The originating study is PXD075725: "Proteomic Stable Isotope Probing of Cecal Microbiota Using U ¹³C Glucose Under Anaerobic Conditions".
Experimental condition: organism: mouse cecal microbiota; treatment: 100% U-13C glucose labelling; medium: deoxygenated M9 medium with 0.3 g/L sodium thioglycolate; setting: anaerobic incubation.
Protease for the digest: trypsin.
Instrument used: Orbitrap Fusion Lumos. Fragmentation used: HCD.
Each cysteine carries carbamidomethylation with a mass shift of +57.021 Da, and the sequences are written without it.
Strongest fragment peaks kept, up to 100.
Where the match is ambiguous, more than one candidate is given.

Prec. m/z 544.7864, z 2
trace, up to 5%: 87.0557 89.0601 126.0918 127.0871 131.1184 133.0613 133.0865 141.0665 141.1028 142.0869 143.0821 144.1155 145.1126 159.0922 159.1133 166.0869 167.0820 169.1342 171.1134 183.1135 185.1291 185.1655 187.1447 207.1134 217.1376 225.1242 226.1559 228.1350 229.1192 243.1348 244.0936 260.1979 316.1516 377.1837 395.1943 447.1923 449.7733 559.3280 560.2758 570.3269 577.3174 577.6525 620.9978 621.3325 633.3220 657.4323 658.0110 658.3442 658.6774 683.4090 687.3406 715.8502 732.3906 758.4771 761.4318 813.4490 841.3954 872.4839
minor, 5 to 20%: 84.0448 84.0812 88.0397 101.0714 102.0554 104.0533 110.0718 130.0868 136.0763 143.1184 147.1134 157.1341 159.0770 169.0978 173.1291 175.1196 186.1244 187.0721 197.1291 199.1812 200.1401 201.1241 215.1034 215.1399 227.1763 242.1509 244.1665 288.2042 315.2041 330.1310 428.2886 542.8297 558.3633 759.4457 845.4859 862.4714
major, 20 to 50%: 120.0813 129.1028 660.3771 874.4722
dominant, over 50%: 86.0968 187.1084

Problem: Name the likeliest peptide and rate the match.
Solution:
1. DVDVTMIAPK - 99%

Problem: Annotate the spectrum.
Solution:
84.0812	imm K-NH3
86.0968	imm L/I
88.0397	a1
104.0533	imm M
129.1028	y1-H2O
130.0868	y1-NH3
141.1028	int AP-CO
147.1134	y1
157.1341	int IA-CO
169.0978	int AP
173.1291	int VT-CO
183.1135	int VT-H2O
185.1291	int IA
187.1084	a2
201.1241	int VT
215.1034	b2
226.1559	y2-H2O
244.1665	y2
315.2041	y3
316.1516	int DVT
330.1310	b3
428.2886	y4
447.1923	int DVTM
559.3280	y5
660.3771	y6
759.4457	y7
874.4722	y8

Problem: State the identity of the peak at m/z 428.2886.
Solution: The peak at m/z 428.2886 belongs to y4, i.e. the last 4 residues (IAPK), charge 1+.